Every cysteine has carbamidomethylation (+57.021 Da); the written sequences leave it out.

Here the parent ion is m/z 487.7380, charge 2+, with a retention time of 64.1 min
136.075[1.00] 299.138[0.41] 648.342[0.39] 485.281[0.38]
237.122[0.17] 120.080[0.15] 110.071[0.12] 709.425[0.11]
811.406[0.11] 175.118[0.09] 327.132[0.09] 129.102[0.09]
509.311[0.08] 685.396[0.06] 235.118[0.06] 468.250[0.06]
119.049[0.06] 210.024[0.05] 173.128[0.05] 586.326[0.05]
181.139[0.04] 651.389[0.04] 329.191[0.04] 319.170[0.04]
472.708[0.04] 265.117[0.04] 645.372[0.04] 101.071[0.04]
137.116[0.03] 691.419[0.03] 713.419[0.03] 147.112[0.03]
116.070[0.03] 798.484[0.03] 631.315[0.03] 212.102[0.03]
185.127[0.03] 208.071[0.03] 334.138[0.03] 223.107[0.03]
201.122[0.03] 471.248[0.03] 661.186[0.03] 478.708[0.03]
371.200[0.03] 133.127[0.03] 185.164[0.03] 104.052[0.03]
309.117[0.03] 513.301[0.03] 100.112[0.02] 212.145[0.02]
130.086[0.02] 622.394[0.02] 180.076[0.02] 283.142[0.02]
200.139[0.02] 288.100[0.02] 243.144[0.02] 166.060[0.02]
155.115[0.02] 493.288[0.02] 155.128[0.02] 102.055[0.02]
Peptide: YYYPNVR [strong, 90%]
PTMs: none; Elemental formula: C47H63N11O12; Calculated mass: 973.4658 Da; Precursor error: -4.4 ppm; Backbone bonds with an ion: 4 of 6; From protein: C2 domain-containing protein 3 (C2CD3, Q4AC94); Protein positions: 1116-1122; Precursor neutral mass: 973.461 Da
Peak identities:
y1	175.118
y4	485.281
y4++	243.144
y5	648.342
y6	811.406
b2	327.132
y3-NH3	371.200
y4-NH3	468.250
y5-NH3	631.315
a2	299.138
int PN	212.102
Imm-Y	136.075

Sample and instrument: The analysed material came from Homo sapiens. Protease for the digest: trypsin. These are HCD spectra.